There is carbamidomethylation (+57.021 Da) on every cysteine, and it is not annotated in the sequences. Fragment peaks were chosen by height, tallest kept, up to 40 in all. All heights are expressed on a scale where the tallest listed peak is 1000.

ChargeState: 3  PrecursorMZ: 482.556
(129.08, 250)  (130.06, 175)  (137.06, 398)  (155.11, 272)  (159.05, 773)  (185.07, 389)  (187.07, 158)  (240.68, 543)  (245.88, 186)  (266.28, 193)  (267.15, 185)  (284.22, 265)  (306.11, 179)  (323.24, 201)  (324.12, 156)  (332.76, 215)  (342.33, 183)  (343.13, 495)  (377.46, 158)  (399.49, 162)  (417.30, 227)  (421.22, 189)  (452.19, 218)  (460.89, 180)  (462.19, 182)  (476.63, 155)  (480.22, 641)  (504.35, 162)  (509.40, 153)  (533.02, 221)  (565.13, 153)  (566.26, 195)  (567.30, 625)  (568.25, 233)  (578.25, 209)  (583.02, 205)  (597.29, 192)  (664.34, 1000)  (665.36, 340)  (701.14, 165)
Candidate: ANHEGSWPSHGTR[Label:13C(6)15N(4)] 99%
Theoretical neutral mass: 1444.6471 Da; Explained intensity: 60%; Bonds covered: 7 of 12; From protein: AT-rich interactive domain-containing protein 1A (ARID1A, O14497); Species: Homo sapiens; Observed mass: 1444.646 Da; Residues whose order the peaks leave open: A1-H3, G5-W7, G11-T12
Peak annotations:
| m/z | ion |
|---|---|
| 159.05 | imm W |
| 185.07 | y1 |
| 240.68 | y4^2+ |
| 284.22 | y5^2+ or y7^3+ |
| 306.11 | b3-17 |
| 323.24 | b3 |
| 332.76 | y6^2+ |
| 343.13 | y3 |
| 421.22 | b12^3+ or y11^3+ |
| 452.19 | b4 |
| 476.63 | parent-18^3+ |
| 480.22 | y4 |
| 567.30 | y5 |
| 568.25 | y5 13C |
| 578.25 | b6-18 |
| 664.34 | y6 |
| 665.36 | y6 13C |

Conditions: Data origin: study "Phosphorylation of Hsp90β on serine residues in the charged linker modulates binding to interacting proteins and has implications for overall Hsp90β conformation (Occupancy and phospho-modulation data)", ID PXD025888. Source species: Homo sapiens. MS used: Orbitrap Fusion. The fragment scans are low resolution (about ±0.5 m/z).